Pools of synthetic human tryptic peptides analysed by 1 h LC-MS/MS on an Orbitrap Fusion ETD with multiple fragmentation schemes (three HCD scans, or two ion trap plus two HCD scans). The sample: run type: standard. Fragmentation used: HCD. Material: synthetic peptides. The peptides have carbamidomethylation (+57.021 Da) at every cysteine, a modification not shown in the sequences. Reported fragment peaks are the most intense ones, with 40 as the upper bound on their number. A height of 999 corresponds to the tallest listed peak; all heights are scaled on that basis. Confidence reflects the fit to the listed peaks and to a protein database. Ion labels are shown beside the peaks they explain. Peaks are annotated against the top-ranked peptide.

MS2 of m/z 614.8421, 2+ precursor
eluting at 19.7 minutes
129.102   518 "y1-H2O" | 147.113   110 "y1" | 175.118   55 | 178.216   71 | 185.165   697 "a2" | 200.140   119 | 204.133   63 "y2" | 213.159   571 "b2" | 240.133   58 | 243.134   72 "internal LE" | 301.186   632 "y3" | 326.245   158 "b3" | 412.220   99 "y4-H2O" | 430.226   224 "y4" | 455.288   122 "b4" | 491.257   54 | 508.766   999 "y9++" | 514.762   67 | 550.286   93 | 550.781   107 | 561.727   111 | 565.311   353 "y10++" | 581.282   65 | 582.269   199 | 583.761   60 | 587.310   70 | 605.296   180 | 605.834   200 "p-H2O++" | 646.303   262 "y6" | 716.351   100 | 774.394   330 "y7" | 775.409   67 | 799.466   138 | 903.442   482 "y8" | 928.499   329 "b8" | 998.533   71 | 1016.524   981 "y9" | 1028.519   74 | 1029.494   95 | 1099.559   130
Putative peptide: VILEKTDEPGK - 99%
Formula: C54H93N13O19; Matched intensity: 78%; Measured neutral mass: 1227.670 Da; Stretches of unproven order: T6-D7